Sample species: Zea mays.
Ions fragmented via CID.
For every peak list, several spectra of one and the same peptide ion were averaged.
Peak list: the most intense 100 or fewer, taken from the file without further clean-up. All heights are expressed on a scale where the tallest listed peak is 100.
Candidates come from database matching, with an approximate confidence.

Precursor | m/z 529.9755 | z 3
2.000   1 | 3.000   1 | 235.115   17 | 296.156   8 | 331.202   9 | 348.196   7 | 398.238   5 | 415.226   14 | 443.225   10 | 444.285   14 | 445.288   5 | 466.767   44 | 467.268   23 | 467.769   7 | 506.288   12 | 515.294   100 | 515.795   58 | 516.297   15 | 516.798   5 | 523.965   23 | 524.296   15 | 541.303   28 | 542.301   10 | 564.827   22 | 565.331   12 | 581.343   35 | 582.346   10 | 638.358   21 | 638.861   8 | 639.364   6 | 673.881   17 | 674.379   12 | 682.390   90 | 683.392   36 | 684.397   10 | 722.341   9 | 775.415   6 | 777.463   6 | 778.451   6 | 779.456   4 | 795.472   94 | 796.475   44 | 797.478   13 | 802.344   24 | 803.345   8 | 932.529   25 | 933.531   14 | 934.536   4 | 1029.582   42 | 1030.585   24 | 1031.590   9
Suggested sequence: QLAFVPHLTHLGVR
Conf.: very strong
Chemical formula: C74H118N22O17; Calculated mass: 1586.9045 Da; Order not shown by the fragments: Q1-L2, G12-R14
Peak annotations: 235.115 -> internal PH, 296.156 -> b3-NH3, 331.202 -> y3, 348.196 -> internal PHL, 398.238 -> y7++, 415.226 -> internal AFVP, 443.225 -> b4-NH3, 444.285 -> y4, 445.288 -> y4 isotope, 466.767 -> y8++, 467.268 -> y8++ isotope, 467.769 -> y8++ 2nd isotope, 506.288 -> y9-H2O++, 515.294 -> y9++, 515.795 -> y9++ isotope, 516.297 -> y9++ 2nd isotope, 516.798 -> y9++ 3rd isotope, 523.965 -> precursor-H2O+++, 524.296 -> precursor-H2O+++ isotope, 541.303 -> b5-H2O, 542.301 -> b5-H2O isotope, 564.827 -> y10++, 565.331 -> y10++ isotope, 581.343 -> y5, 582.346 -> y5 isotope, 638.358 -> y11++, 638.861 -> y11++ isotope, 639.364 -> y11++ 2nd isotope, 673.881 -> y12++, 674.379 -> y12++ isotope, 682.390 -> y6, 683.392 -> y6 isotope, 684.397 -> y6 2nd isotope, 775.415 -> b7-H2O, 777.463 -> y7-H2O, 778.451 -> y7-NH3, 779.456 -> y7-NH3 isotope, 795.472 -> y7, 796.475 -> y7 isotope, 797.478 -> y7 2nd isotope, 932.529 -> y8, 933.531 -> y8 isotope, 934.536 -> y8 2nd isotope, 1029.582 -> y9, 1030.585 -> y9 isotope, 1031.590 -> y9 2nd isotope